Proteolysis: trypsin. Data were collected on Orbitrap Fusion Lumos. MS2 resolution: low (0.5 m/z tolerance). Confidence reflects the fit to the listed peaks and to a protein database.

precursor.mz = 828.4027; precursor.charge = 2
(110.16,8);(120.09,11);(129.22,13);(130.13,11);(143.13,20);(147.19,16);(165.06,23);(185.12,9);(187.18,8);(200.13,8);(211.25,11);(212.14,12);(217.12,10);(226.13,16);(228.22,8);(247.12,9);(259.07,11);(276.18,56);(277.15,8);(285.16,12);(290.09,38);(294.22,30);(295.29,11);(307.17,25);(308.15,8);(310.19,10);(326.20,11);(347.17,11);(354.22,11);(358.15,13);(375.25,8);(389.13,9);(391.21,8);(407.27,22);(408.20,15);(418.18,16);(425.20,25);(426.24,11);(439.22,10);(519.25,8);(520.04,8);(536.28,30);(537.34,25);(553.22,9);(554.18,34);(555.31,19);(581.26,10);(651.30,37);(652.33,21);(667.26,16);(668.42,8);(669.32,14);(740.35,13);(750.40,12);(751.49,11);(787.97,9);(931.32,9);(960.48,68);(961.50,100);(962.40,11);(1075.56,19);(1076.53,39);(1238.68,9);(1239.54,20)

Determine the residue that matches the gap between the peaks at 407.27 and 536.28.
The match is glutamate (E): gap 129.01, residue mass 129.04.

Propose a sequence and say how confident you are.
AAM[Oxidation]QYDPLVDEIFK
ID confidence: 0.99

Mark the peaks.
immonium F (120.09) | b2 (143.13) | y1 (147.19) | y2-H2O (276.18) | b3 (290.09) | y2 (294.22) | y3 (407.27) | b4 (418.18) | y4-NH3 (519.25) | y4 (536.28) | a5 (553.22) | b5 (581.26) | y5 (651.30) | y5 iso1 (652.33) | y6 (750.40) | y8 (960.48) | y9 (1075.56) | y10 (1238.68)

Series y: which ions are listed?
y1, y2, y3, y4, y5, y6, y8, y9 and y10.